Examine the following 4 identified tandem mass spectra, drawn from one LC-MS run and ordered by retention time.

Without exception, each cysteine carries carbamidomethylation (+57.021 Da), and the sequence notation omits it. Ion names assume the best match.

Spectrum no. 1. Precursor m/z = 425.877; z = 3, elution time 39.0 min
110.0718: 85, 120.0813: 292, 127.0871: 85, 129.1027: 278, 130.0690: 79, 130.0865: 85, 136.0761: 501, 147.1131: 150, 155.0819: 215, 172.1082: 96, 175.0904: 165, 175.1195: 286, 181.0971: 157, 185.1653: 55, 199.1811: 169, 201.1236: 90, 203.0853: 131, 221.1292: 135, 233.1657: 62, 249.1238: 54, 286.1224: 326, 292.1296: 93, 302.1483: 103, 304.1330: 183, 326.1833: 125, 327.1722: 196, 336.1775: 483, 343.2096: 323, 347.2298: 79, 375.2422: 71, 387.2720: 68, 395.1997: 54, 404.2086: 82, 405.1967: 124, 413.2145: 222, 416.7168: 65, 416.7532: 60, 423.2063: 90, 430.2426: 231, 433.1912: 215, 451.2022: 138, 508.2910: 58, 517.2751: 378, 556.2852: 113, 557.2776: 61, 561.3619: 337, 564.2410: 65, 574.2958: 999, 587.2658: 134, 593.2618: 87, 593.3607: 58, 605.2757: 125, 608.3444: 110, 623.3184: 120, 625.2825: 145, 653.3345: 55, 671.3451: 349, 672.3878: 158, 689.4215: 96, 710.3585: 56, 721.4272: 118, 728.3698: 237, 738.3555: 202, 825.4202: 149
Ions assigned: {"y1+ +R": 175.1195, "y3+ +PA": 343.2096, "y3++": 172.1082, "y4+ +S": 430.2426, "y5+ +S": 517.2751, "y6+ +G": 574.2958, "y7+ +P": 671.3451, "y7++": 336.1775, "y8+ +G": 728.3698, "y9+ +P": 825.4202, "y9++": 413.2145, "b2+ +MA": 203.0853, "b3+ +T": 304.1330, "b4+ +F": 451.2022, "b6+ +PG": 605.2757, "y3-NH3+": 326.1833, "y6-H2O+": 556.2852, "y7-H2O+": 653.3345, "y7-H2O++": 327.1722, "y8-H2O+": 710.3585, "y9-H2O++": 404.2086, "b3-H2O+": 286.1224, "b4-H2O+": 433.1912, "b6-H2O+": 587.2658, "a2+": 175.0904, "a4+": 423.2063, "PG-CO internal": 127.0871, "PG internal": 155.0819, "TF-CO internal": 221.1292, "TF internal": 249.1238, "FPG internal": 302.1483, "imm. F": 120.0813}
Best match: MATFPGPGSSPAR
Estimated probability: 99%
Mods: none; Bond coverage: 10 of 12; Residues the ladder does not order: M1-A2, P11-A12

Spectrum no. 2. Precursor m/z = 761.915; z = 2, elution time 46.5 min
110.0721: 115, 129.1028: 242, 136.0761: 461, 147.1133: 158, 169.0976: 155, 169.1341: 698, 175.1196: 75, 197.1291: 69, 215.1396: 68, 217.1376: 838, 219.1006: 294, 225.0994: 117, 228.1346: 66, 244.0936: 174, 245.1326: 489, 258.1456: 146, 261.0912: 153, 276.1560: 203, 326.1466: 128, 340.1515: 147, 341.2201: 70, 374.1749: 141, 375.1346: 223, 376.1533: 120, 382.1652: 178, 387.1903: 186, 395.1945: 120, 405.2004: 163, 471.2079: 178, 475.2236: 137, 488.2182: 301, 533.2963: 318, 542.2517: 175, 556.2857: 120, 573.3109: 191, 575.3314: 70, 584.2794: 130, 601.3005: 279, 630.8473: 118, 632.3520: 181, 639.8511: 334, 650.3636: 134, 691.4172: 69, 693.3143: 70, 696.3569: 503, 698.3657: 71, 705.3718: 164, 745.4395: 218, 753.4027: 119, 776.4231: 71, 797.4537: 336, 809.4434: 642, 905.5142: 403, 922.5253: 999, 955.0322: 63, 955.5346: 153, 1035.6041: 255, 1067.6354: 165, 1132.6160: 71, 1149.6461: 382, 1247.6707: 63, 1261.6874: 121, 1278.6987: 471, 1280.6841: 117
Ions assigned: {"y1+ +K": 147.1133, "y2+ +E": 276.1560, "y3+ +E": 405.2004, "y4+ +K": 533.2963, "y5+ +Y": 696.3569, "y6+ +L": 809.4434, "y7+ +L": 922.5253, "y8+ +I": 1035.6041, "y9+ +N": 1149.6461, "y9++": 575.3314, "y10+ +E": 1278.6987, "y10++": 639.8511, "y11++ +M": 705.3718, "b2+ +LM": 245.1326, "b3+ +E": 374.1749, "b4+ +N": 488.2182, "b5+ +I": 601.3005, "b10+": 1247.6707, "y1-H2O+": 129.1028, "y2-H2O+": 258.1456, "y3-H2O+": 387.1903, "y9-NH3+": 1132.6160, "y10-H2O++": 630.8473, "b5-NH3+": 584.2794, "a2+": 217.1376, "a5+": 573.3109, "p-NH3++": 753.4027, "NI internal": 228.1346, "EN internal": 244.0936, "ME internal": 261.0912, "NIL internal": 341.2201, "MEN internal": 375.1346, "imm. Y": 136.0761}
Best match: LMENILLYKEEK
Estimated probability: 99%
Mods: none; Bond coverage: 11 of 11; Residues the ladder does not order: none

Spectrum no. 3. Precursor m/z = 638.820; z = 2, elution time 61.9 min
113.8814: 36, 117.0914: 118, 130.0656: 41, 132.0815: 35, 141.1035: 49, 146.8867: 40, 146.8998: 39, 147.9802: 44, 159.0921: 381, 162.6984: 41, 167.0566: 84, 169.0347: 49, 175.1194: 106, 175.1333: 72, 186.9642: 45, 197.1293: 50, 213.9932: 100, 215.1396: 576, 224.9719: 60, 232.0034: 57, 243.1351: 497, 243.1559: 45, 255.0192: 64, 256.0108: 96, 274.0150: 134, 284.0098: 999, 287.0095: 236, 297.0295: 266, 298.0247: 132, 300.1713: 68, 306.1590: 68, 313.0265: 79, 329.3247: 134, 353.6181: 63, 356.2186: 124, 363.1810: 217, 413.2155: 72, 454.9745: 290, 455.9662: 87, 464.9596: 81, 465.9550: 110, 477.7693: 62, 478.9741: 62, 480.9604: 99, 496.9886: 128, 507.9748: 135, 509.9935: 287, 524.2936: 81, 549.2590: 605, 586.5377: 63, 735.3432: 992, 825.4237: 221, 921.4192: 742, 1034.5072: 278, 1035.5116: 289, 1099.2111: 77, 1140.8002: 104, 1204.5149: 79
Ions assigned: {"y1+ +R": 175.1194, "y2+ +M": 306.1590, "y3+ +G": 363.1810, "y4+ +W": 549.2590, "y5+ +W": 735.3432, "y6+ +W": 921.4192, "y7+ +L": 1034.5072, "b2+ +EL": 243.1351, "b3+ +L": 356.2186, "b4-H2O+": 524.2936, "a2+": 215.1396, "LW internal": 300.1713, "imm. W": 159.0921, "y7+ 13C": 1035.5116}
Best match: ELLWWWGMR
Estimated probability: 99%
Mods: none; Bond coverage: 7 of 8; Residues the ladder does not order: E1-L2

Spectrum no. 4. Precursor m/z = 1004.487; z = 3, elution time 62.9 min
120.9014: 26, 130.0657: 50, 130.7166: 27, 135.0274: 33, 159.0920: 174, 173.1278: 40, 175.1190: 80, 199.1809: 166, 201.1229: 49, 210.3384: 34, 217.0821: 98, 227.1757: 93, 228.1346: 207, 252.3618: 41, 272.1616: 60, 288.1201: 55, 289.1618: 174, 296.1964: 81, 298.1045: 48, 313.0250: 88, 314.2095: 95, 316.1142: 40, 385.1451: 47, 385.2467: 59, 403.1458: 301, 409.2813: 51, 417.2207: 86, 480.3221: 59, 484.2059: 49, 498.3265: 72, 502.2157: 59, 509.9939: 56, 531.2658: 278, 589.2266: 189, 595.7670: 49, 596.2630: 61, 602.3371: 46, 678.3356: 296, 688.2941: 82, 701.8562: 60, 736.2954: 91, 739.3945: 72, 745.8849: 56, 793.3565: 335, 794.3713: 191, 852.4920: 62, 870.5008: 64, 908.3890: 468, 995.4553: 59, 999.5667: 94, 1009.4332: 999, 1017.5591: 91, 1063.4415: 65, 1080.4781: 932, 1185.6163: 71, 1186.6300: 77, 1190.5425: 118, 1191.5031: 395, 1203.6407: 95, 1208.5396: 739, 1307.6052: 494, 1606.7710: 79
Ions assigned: {"y1+ +R": 175.1190, "y2+ +N": 289.1618, "y3+ +Q": 417.2207, "y4+ +N": 531.2658, "y5+ +F": 678.3356, "y6+ +D": 793.3565, "y7+ +D": 908.3890, "y8+ +T": 1009.4332, "y9+ +A": 1080.4781, "y10+ +Q": 1208.5396, "y11+ +V": 1307.6052, "b2+ +LL": 227.1757, "b3+ +S": 314.2095, "b5+ +LA": 498.3265, "b9+": 870.5008, "b10+ +F": 1017.5591, "b11+ +W": 1203.6407, "y9-NH3+": 1063.4415, "y10-NH3+": 1191.5031, "y10-H2O++": 595.7670, "y10-NH3++": 596.2630, "b3-H2O+": 296.1964, "b4-H2O+": 409.2813, "b5-H2O+": 480.3221, "b8-H2O+": 739.3945, "b9-H2O+": 852.4920, "b10-H2O+": 999.5667, "b11-H2O+": 1185.6163, "a2+": 199.1809, "LS-CO internal": 173.1278, "LS internal": 201.1229, "SE internal": 217.0821, "VQ internal": 228.1346, "SLA internal": 272.1616, "SEA internal": 288.1201, "EAD-H2O internal": 298.1045, "EAD internal": 316.1142, "LSLA internal": 385.2467, "SEAD internal": 403.1458, "imm. W": 159.0920, "b11-H2O+ 13C": 1186.6300}
Best match: LLSLAGDSLFWSEADVVQATDDFNQNR
Estimated probability: 99%
Mods: none; Bond coverage: 17 of 26; Residues the ladder does not order: L4-A5, G6-L9, S12-V16

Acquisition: The sample derives from Homo sapiens. The peptides result from digestion with trypsin. Fragmentation | HCD.